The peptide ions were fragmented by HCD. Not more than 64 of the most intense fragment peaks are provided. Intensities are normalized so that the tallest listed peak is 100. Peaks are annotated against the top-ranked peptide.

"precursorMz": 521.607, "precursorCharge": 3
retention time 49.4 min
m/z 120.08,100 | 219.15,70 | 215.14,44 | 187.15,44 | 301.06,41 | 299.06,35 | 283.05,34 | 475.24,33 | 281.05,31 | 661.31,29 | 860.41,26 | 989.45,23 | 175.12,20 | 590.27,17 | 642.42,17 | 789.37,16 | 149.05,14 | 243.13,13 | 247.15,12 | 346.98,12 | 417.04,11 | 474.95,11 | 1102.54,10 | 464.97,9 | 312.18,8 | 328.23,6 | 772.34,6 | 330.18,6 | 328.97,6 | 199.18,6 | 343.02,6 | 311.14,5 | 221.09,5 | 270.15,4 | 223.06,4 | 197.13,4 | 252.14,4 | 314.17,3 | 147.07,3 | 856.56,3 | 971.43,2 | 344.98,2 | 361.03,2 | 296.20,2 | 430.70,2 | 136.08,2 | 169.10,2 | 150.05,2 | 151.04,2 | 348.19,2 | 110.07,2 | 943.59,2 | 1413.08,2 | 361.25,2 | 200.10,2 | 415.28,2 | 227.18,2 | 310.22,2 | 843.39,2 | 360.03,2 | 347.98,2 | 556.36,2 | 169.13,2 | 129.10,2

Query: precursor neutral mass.
From (m/z − 1.00728) × 3 we get 1561.799 Da.

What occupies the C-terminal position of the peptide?
Arginine [R].

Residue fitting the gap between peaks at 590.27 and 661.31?
Peak-to-peak difference 71.04; matches alanine (A), residue mass 71.04.

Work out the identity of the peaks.
110.07 Imm-H
120.08 Imm-F
136.08 Imm-Y
175.12 y1
187.15 int TL-CO
197.13 int TL-H2O
199.18 int LL-CO
200.10 int AQ
215.14 int TL
219.15 a2
227.18 int LL
243.13 int LE
247.15 b2
310.22 int TLL-H2O
312.18 y2
314.17 int LEA
328.23 int TLL
330.18 b3-H2O
348.19 b3
430.70 y7^2+
475.24 y3
556.36 b5-H2O
590.27 y4
661.31 y5
772.34 y6-NH3
789.37 y6
860.41 y7
971.43 y8-H2O
989.45 y8
1102.54 y9

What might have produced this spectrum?
FVTLLEAQADYHR, probability 0.99

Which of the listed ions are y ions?
y1, y2, y3, y4, y5, y6, y7, y8 and y9.

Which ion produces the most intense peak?
The annotation at m/z 120.08 is Imm-F, which stands for the immonium ion of phenylalanine.

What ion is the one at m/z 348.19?
It is b3 at m/z 348.19: the first 3 residues (FVT), charge 1+.

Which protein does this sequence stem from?
Rho GTPase-activating protein 17 (ARHGAP17, Q68EM7), residues 212 to 224.